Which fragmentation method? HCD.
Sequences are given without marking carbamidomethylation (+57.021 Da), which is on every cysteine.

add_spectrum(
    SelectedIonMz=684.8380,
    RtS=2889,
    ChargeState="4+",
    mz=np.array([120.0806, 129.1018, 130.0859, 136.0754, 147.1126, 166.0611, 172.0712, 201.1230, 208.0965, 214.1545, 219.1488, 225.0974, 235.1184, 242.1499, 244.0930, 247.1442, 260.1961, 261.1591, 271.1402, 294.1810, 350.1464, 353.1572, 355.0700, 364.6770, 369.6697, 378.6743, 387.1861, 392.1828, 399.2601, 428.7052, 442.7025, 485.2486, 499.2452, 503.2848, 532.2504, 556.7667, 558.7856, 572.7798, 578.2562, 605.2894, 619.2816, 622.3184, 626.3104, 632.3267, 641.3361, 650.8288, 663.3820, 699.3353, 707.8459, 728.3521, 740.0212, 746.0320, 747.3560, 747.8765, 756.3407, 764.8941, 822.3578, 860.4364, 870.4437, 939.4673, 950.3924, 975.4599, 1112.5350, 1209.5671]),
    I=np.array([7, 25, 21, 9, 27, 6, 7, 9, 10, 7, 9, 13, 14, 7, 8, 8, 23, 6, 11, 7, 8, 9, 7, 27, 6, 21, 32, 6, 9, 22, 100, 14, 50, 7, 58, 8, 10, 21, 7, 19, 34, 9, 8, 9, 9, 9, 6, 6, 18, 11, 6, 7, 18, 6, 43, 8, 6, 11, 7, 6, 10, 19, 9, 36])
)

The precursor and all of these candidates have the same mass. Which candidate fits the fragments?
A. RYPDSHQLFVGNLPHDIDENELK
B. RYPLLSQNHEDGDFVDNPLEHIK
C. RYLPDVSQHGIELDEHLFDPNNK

A

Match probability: 99%
Assignments: 120.0806 is imm F | 129.1018 is y1-H2O | 130.0859 is y1-NH3 | 136.0754 is imm Y | 147.1126 is y1 | 172.0712 is int(GN) | 214.1545 is int(QL-CO) | 219.1488 is int(FV-CO) | 225.0974 is int(SH) | 235.1184 is int(PH) | 242.1499 is int(QL) | 244.0930 is int(EN) | 247.1442 is int(FV) | 260.1961 is y2 | 261.1591 is int(LF) | 271.1402 is int(VGN) | 350.1464 is int(PHD) | 353.1572 is int(SHQ) | 369.6697 is b6-H2O²⁺ | 378.6743 is b6²⁺ | 442.7025 is b7²⁺ | 499.2452 is b8²⁺ | 503.2848 is y4 | 532.2504 is b4 | 556.7667 is y9²⁺ | 572.7798 is b9²⁺ | 578.2562 is int(PHDID) | 605.2894 is y10²⁺ | 619.2816 is b5 | 622.3184 is b10²⁺ | 626.3104 is b16³⁺ | 632.3267 is y5 | 650.8288 is b11²⁺ | 699.3353 is b12-NH3²⁺ | 707.8459 is b12²⁺ | 747.3560 is y6 | 756.3407 is b6 | 860.4364 is y7 | 870.4437 is y15²⁺ | 975.4599 is y8 | 1209.5671 is y10